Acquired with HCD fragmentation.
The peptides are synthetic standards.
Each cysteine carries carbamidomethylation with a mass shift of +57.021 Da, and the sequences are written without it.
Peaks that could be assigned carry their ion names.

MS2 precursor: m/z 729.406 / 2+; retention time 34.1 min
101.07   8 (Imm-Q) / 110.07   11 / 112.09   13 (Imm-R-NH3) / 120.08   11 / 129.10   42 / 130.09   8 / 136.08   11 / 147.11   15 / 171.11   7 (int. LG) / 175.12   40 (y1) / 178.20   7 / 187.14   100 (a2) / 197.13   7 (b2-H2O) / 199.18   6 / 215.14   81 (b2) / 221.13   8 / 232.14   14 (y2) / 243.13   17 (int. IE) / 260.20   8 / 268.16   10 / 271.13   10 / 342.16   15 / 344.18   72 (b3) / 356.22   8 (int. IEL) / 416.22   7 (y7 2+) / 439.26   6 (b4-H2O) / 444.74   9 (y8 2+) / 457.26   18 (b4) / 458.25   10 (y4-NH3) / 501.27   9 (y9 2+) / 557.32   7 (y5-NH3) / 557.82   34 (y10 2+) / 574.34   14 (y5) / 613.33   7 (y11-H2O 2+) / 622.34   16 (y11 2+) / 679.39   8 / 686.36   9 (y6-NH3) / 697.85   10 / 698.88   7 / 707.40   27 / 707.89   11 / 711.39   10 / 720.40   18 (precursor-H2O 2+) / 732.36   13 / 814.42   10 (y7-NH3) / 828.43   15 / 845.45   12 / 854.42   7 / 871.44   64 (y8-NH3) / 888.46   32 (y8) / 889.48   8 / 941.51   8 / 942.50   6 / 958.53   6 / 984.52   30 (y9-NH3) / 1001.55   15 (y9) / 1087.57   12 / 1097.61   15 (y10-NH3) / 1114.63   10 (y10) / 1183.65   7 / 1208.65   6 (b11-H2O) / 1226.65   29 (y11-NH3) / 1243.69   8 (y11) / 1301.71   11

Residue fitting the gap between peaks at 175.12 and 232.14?
The two peaks differ by 57.02; this matches glycine (G), residue mass 57.02.

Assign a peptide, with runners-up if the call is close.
{"TIELLGQEVSRGR": "very strong"}

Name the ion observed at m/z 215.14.
Ion: b2. m/z: 215.14. Corresponds to the first 2 residues (TI), charge 1+.

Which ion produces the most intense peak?
The peak at m/z 187.14 comes from a2, that is, the first 2 residues (TI), charge 1+, minus CO.

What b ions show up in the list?
b2, b3 and b4.

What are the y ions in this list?
y1, y2, y5, y7, y8, y9, y10 and y11.